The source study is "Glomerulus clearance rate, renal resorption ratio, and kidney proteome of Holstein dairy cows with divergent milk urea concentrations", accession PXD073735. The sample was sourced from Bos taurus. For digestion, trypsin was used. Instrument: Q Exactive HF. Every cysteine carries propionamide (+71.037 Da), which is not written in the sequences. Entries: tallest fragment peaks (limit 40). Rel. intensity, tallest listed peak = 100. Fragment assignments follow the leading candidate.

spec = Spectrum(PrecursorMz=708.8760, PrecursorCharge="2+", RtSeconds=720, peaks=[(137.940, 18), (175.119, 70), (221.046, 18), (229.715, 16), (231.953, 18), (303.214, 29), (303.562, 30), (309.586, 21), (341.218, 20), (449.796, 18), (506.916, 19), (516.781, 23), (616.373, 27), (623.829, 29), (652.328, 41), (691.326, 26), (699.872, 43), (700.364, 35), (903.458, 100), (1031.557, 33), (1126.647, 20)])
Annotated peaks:
  175.119 y(1)
  303.214 y(2)
  616.373 y(5)
  623.829 y(11) 2+
  652.328 y(12) 2+
  699.872 prec-H2O 2+
  700.364 prec-NH3 2+
  903.458 y(8)
  1031.557 y(9)
Plausible peptides:
  IGNTKGDDALEKR	almost certain, 99%
Chemical formula: C58H101N19O22
Mass error: +0.4 ppm
Share of listed intensity explained: 62%
Organism: Bos taurus
Observed mass: 1415.737 Da